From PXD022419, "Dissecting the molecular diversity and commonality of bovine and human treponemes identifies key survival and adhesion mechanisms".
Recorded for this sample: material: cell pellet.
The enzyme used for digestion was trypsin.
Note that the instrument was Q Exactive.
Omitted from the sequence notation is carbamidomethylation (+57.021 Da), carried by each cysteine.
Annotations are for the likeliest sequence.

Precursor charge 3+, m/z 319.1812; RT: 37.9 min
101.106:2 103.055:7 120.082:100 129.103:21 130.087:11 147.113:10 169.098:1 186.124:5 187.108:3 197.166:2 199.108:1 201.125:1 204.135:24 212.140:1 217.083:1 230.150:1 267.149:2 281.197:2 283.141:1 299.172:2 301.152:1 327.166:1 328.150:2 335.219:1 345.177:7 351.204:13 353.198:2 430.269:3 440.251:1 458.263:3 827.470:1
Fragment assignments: 120.08 = immonium F | 204.14 = y_2 | 129.10 = y_1-18 | 351.20 = y_3 | 130.09 = y_1-17 | 147.11 = y_1 | 345.18 = b_3 | 186.12 = y_2-18 | 458.26 = b_4 | 430.27 = a_4 | 187.11 = y_2-17 | 101.11 = a_1 | 328.15 = b_3-17 | 217.08 = int(TD) | 230.15 = b_2 | 327.17 = b_3-18 | 440.25 = b_4-18 | 212.14 = b_2-18
Candidate sequences:
1. KTDLFFGK (confident, 99%)
Modifications: none; Elemental formula: C46H70N10O12; Error: +4.5 ppm; Explained intensity: 90%; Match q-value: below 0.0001; Protein: Lipoprotein (TPHV1_20210, A0A0B7GT70); Position in protein: 52-59; Precursor neutral mass: 954.522 Da; Stretches of unproven order: K1-T2